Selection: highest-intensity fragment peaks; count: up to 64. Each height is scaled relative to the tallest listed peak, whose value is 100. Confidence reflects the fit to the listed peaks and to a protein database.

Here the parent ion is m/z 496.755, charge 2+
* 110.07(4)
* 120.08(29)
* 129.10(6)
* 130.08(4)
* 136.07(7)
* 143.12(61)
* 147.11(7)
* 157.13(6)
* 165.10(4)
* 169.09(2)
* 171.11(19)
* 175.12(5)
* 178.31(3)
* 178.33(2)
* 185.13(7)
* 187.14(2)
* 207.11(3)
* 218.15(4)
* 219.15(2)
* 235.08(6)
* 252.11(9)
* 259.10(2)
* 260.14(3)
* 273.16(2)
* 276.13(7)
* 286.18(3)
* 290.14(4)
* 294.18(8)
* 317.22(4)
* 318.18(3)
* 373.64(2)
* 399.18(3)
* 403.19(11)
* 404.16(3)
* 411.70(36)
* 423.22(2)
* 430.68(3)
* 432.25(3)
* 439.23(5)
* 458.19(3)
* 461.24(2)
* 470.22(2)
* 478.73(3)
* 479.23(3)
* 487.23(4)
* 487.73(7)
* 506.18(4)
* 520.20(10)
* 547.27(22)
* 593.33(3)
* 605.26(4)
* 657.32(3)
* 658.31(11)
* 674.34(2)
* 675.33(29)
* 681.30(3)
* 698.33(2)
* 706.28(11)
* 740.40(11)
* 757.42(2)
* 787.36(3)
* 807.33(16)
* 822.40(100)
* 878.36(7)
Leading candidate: AVFQDDVAK (99%)
Elemental formula: C44H69N11O15 | Theoretical neutral mass: 991.4975 Da | Intensity explained: 65% | Backbone bonds with an ion: 8 of 8 | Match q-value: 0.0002 | Order not fixed by the main ion series: none
Matched peaks:
* 110.07(4) [unknown]
* 120.08(29) [imm(F)]
* 129.10(6) [y1-H2O]
* 130.08(4) [y1-NH3]
* 136.07(7) [unknown]
* 143.12(61) [a2]
* 147.11(7) [y1]
* 157.13(6) [unknown]
* 165.10(4) [unknown]
* 169.09(2) [unknown]
* 171.11(19) [b2]
* 175.12(5) [unknown]
* 178.31(3) [unknown]
* 178.33(2) [unknown]
* 185.13(7) [unknown]
* 187.14(2) [unknown]
* 207.11(3) [unknown]
* 218.15(4) [y2]
* 219.15(2) [unknown]
* 235.08(6) [unknown]
* 252.11(9) [unknown]
* 259.10(2) [unknown]
* 260.14(3) [unknown]
* 273.16(2) [unknown]
* 276.13(7) [internal-FQ]
* 286.18(3) [unknown]
* 290.14(4) [unknown]
* 294.18(8) [unknown]
* 317.22(4) [y3]
* 318.18(3) [b3]
* 373.64(2) [unknown]
* 399.18(3) [unknown]
* 403.19(11) [y7-NH3²⁺]
* 404.16(3) [unknown]
* 411.70(36) [y7²⁺]
* 423.22(2) [unknown]
* 430.68(3) [unknown]
* 432.25(3) [y4]
* 439.23(5) [unknown]
* 458.19(3) [unknown]
* 461.24(2) [y8²⁺]
* 470.22(2) [unknown]
* 478.73(3) [unknown]
* 479.23(3) [unknown]
* 487.23(4) [unknown]
* 487.73(7) [unknown]
* 506.18(4) [internal-FQDD]
* 520.20(10) [unknown]
* 547.27(22) [y5]
* 593.33(3) [unknown]
* 605.26(4) [unknown]
* 657.32(3) [y6-H2O]
* 658.31(11) [y6-NH3]
* 674.34(2) [unknown]
* 675.33(29) [y6]
* 681.30(3) [unknown]
* 698.33(2) [unknown]
* 706.28(11) [unknown]
* 740.40(11) [unknown]
* 757.42(2) [unknown]
* 787.36(3) [unknown]
* 807.33(16) [unknown]
* 822.40(100) [y7]
* 878.36(7) [unknown]

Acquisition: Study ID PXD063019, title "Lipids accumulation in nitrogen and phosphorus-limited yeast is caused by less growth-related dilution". The study covers Yarrowia lipolytica and Rhodotorula toruloides. The sample: strain: IFO0880; material: cells; method: label-free data-dependent acquisition, Orbitrap Fusion Lumos. The digest was prepared with trypsin. Fragmentation | HCD.